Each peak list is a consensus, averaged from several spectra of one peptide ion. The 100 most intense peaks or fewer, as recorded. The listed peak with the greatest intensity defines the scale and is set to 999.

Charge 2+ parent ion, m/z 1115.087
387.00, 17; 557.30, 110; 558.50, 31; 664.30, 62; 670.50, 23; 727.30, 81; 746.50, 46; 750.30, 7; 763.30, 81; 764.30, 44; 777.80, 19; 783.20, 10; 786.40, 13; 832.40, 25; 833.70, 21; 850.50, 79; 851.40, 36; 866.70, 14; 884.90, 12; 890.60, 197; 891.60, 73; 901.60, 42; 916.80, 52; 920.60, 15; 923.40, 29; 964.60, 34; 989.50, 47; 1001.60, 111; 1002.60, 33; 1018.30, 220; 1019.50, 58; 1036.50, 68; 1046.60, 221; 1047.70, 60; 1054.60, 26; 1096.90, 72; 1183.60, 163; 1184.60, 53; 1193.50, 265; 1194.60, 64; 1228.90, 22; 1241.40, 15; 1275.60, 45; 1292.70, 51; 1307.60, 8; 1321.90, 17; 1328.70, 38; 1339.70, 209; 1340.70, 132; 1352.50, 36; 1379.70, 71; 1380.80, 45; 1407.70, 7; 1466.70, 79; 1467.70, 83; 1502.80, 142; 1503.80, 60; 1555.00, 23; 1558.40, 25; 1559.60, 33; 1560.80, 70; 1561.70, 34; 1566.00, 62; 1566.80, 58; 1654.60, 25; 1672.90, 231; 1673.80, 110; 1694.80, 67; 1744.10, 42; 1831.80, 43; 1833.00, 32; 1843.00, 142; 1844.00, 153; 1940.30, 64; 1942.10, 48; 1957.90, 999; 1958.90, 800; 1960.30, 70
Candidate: NAIVHEVSSVFGVYGIAVDPR
Certainty: confident
PTMs: none | Explained intensity: 77% | Species: Schizosaccharomyces pombe
Fragment matches: 1957.90 -> b19 | 1958.90 -> b19 13C | 1193.50 -> y11 | 1672.90 -> b16 | 1046.60 -> y10 | 1339.70 -> b13 | 890.60 -> y8 | 1183.60 -> b11 | 1844.00 -> b18 13C | 1502.80 -> b14 | 1843.00 -> b18 | 1340.70 -> b13 13C | 1673.80 -> b16 13C | 557.30 -> y5 | 1467.70 -> y14 13C | 727.30 -> y7 | 763.30 -> b7 | 850.50 -> b8 | 1466.70 -> y14 | 891.60 -> y8 13C | 1379.70 -> y13 | 1036.50 -> b10 | 1694.80 -> y16 | 1194.60 -> y11 13C | 664.30 -> b6 | 1503.80 -> b14 13C | 1047.70 -> y10 13C | 1184.60 -> b11 13C | 1292.70 -> y12 | 989.50 -> y9 | 746.50 -> b7-NH3 | 1380.80 -> y13 13C | 1275.60 -> y12-NH3 | 764.30 -> b7 13C | 1831.80 -> y17 | 851.40 -> b8 13C | 1833.00 -> y17 13C | 832.40 -> b8-H2O

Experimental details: Sample from Schizosaccharomyces pombe. Tandem mass spectra were obtained by CID. Low-resolution MS/MS; allow 0.5 m/z on fragment masses.